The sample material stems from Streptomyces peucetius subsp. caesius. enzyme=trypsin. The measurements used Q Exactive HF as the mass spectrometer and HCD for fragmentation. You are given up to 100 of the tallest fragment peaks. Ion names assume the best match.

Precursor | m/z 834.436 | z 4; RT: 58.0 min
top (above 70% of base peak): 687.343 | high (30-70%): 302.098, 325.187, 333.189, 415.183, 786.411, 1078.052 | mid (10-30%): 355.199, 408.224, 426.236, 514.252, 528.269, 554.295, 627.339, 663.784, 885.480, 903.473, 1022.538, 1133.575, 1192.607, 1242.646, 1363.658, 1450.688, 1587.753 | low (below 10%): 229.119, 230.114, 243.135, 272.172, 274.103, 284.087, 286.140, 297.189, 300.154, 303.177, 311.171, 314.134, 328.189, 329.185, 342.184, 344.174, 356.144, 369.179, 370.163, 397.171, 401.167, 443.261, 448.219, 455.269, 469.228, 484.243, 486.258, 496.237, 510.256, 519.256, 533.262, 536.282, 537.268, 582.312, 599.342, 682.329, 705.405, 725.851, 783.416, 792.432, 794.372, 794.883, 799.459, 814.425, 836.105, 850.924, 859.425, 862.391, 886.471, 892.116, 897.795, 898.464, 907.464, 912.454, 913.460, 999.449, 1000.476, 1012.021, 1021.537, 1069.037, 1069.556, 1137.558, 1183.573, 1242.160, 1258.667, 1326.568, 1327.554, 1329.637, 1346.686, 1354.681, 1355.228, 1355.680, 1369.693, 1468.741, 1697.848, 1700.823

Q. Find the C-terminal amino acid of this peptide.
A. R (arginine).

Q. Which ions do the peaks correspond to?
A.
m/z 230.11: internal-TQ
m/z 243.14: internal-EL
m/z 274.10: internal-ADS
m/z 284.09: internal-DGE-18
m/z 300.15: internal-GEL
m/z 302.10: internal-DGE
m/z 311.17: internal-QVT-18
m/z 314.13: internal-SPE
m/z 325.19: internal-PQV
m/z 328.19: b3
m/z 329.19: internal-QVT
m/z 333.19: y3
m/z 342.18: internal-PML
m/z 344.17: y7^2
m/z 401.17: internal-VDGE
m/z 415.18: internal-DGEL
m/z 426.24: internal-PQVT
m/z 448.22: y4
m/z 455.27: internal-PMLL
m/z 484.24: y14^3
m/z 486.26: a5
m/z 496.24: b5-18
m/z 514.25: b5
m/z 519.26: y5
m/z 554.30: internal-PQVTQ
m/z 599.34: a6
m/z 627.34: b6
m/z 682.33: y13^2
m/z 687.34: y7
m/z 725.85: y14^2
m/z 786.41: y8
m/z 794.37: y15^2
m/z 850.92: y16^2
m/z 885.48: y9
m/z 898.46: y17-18^2
m/z 903.47: y25^3
m/z 907.46: y17^2
m/z 1022.54: y10
m/z 1069.04: y20-18^2
m/z 1069.56: y20-17^2
m/z 1078.05: y20^2
m/z 1133.58: y21-17^2
m/z 1137.56: y11
m/z 1192.61: y22^2
m/z 1242.16: y23^2
m/z 1354.68: y25^2
m/z 1363.66: y13
m/z 1450.69: y14
m/z 1587.75: y15
m/z 1700.82: y16

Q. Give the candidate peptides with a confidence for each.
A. LVDGELPQVTQPMLLLHSPEDHVVPAADSAR
Confidence in the match: 99%
Close rivals: none

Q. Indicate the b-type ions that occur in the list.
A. b3, b5 and b6.